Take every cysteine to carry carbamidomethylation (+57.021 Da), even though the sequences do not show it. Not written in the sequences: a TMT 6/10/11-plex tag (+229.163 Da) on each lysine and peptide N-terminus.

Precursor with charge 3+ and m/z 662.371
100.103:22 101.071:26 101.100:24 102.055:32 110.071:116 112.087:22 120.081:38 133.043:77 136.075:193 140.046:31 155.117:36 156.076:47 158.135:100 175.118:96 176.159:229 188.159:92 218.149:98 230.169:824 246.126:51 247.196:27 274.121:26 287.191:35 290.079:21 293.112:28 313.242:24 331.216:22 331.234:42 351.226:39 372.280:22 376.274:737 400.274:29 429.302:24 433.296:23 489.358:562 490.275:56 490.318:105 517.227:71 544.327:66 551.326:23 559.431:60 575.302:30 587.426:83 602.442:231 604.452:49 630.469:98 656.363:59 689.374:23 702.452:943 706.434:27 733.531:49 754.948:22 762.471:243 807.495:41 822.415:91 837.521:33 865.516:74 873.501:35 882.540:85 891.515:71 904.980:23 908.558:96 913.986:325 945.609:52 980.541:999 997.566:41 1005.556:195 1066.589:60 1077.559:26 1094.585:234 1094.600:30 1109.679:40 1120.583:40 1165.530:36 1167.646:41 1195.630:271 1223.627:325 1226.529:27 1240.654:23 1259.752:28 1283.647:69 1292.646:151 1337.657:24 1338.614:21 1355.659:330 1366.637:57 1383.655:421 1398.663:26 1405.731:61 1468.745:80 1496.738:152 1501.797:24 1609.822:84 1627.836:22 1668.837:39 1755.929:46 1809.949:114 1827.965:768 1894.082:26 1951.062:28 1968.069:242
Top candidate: KDYDNECLLK [99%]
Modifications: only the fixed ones | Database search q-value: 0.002 | Measured neutral mass: 1984.091 Da
Fragment matches: 376.274 y1 +K, 489.358 y2 +L, 602.442 y3 +L, 762.471 y4 +C, 891.515 y5 +E, 1005.556 y6 +N, 1120.583 y7 +D, 1283.647 y8 +Y, 1398.663 y9 +D, 587.426 b1 +K, 702.452 b2 +D, 865.516 b3 +Y, 980.541 b4 +D, 1094.585 b5 +N, 1223.627 b6 +E, 1383.655 b7 +C, 1496.738 b8 +L, 1609.822 b9 +L, 873.501 y5-H2O, 1077.559 b5-NH3, 1366.637 b7-NH3, 559.431 a1, 837.521 a3, 1066.589 a5, 1195.630 a6, 1355.659 a7, 1468.745 a8, 656.363 p-H2O+++, 246.126 int(CL-CO), 274.121 int(CL), 290.079 int(EC), 102.055 Imm-E, 133.043 Imm-C(cam), 136.075 Imm-Y, 230.169 tag ion

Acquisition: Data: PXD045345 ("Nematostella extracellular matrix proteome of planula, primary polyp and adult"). Taxon: Nematostella vectensis. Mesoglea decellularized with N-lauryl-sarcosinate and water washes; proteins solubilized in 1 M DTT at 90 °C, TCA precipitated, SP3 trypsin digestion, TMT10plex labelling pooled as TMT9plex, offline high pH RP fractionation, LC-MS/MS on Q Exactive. Conditions of this sample: material: decellularized mesoglea (extracellular matrix). Cleaved with trypsin. The data come from Q Exactive.